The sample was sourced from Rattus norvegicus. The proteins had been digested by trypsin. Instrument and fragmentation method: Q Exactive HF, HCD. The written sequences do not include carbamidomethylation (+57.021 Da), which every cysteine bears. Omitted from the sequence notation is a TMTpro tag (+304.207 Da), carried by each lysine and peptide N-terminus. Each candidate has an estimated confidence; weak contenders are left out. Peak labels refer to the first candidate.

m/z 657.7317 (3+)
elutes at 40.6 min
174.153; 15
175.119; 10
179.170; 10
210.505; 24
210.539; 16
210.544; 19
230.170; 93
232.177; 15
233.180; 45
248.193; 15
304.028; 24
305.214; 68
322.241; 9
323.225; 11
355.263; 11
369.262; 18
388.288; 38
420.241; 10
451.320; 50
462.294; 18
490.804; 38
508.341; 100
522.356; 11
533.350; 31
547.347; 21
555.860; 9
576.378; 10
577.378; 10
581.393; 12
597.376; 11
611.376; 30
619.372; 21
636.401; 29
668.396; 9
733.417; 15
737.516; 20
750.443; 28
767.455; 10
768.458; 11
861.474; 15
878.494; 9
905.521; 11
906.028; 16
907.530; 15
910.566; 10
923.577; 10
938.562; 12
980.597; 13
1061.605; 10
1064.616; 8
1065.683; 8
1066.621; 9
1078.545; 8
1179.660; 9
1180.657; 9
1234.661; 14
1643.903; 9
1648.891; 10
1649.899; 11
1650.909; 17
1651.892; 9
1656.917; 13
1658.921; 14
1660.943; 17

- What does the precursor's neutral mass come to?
  Computed: 1970.173 Da. Method: (m/z − 1.00728) × 3.

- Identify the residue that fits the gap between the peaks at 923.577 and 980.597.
  gap=57.020; residue=glycine (G); residue mass=57.021

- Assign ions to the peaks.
  y_1 +K (451.320) | y_2 +G (508.341) | y_3 +Q (636.401) | y_4 +N (750.443) | y_5 +Q (878.494) | y_9 (1234.661) | b_1 +K (737.516) | b_1²⁺ (369.262) | b_3 +GE (923.577) | b_3²⁺ (462.294) | b_4 +G (980.597) | b_4²⁺ (490.804) | b_5²⁺ +L (547.347) | b_6²⁺ +Q (611.376) | b_7²⁺ +N (668.396) | y_3-NH3 (619.372) | y_4-NH3 (733.417) | y_5-NH3 (861.474) | whole tag (305.214)

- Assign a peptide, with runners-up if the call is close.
  KGEGLQNQGK
ID confidence: 99%

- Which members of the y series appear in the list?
  y1, y2, y3, y4, y5 and y9.

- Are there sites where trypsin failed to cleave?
  Yes, 1; the enzyme did not cut after K1.

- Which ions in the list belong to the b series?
  b1, b3, b4, b5, b6 and b7.

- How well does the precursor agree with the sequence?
  The calculated m/z equals 657.7316; accordingly, the error equals +0.1 ppm.